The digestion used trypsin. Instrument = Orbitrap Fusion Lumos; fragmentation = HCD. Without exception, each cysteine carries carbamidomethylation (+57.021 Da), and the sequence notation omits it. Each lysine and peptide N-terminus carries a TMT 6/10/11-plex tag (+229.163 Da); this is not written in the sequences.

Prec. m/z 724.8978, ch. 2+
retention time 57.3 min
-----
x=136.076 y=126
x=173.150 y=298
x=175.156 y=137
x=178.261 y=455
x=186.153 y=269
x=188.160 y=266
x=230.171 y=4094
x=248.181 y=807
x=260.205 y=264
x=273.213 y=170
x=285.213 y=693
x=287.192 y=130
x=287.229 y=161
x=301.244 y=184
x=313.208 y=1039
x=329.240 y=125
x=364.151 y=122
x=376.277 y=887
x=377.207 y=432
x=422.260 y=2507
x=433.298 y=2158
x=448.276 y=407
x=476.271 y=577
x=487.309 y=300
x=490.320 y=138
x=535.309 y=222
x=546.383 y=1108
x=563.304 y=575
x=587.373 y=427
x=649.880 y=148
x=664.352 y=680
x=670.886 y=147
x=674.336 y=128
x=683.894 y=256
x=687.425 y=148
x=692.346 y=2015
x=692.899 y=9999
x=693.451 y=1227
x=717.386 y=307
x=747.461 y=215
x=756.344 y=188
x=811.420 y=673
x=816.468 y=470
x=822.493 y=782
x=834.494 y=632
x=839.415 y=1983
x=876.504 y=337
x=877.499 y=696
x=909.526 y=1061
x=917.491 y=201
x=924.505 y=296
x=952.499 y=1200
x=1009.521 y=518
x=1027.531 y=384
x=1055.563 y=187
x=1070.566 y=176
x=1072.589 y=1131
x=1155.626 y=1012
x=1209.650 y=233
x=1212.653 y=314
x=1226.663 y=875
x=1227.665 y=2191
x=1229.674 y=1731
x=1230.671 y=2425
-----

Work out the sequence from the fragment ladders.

Since the precursor at m/z 724.8978 has charge 2+, its neutral mass is 1447.781 Da.

The y-ion series, read from the C-terminus, with a start of 19.018 (water plus a proton):
y1 376.277: +357.259 = K(+229.16)
y2 433.298: +57.021 = G
y3 546.383: +113.085 = L/I
y4 693.451: +147.068 = F
y5 822.493: +129.042 = E
y6 909.526: +87.033 = S
y7 1072.589: +163.063 = Y
Remainder from the last y ion to MH+: 376.20 = M(+15.99) with the terminal +229.16

The b-ion series, read from the N-terminus, with a start of 1.007 (one proton):
b1 377.207: +376.200 = M(+15.99) with the terminal +229.16
b 756.344: +379.137 = unidentified residues

This spectrum was matched to M[Oxidation]YSEFLGK, which has a computed mass of 1447.779 Da. Caveat: nothing in these steps tells L from I.

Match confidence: 99%
Explained peaks: imm. Y (136.076) | tag ion (230.171) | y1 (376.277) | b1 (377.207) | y2 (433.298) | b2-64 (476.271) | y3 (546.383) | b3-64 (563.304) | b4-64 (692.346) | prec-64^2 (692.899) | y4 (693.451) | b4 (756.344) | y5 (822.493) | b5-64 (839.415) | y6 (909.526) | b6-64 (952.499) | b7-64 (1009.521) | y7-17 (1055.563) | y7 (1072.589)